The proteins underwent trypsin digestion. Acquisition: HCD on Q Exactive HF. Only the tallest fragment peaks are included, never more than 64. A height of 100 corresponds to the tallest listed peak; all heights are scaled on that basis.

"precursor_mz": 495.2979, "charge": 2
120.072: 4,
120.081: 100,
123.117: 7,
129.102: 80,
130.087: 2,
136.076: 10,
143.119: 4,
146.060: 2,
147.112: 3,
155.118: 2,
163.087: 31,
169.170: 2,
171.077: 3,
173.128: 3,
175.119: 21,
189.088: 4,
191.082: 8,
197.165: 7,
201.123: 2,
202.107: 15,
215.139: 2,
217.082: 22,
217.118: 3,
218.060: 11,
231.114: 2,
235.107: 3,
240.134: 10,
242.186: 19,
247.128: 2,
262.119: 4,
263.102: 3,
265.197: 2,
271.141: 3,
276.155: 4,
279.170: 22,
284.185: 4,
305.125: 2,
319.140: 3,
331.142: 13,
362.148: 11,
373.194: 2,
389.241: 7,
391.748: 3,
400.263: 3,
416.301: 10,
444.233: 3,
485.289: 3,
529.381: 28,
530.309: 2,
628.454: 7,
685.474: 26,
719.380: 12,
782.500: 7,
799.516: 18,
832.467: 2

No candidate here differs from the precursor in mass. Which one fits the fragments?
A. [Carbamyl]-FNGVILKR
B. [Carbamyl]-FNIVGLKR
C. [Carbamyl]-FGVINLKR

It's A: [Carbamyl]-FNGVILKR. Matched b and y ions by option: 11 for A, 7 for B and 5 for C.

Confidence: 90%
What each peak is: 120.081 imm F | 163.087 a1+ | 175.119 y1+ | 191.082 b1+ | 242.186 int LK | 265.197 y4++ | 271.141 int NGV | 305.125 b2+ | 362.148 b3+ | 391.748 y7-NH3++ | 400.263 y7++ | 416.301 y3+ | 529.381 y4+ | 628.454 y5+ | 685.474 y6+ | 782.500 y7-NH3+ | 799.516 y7+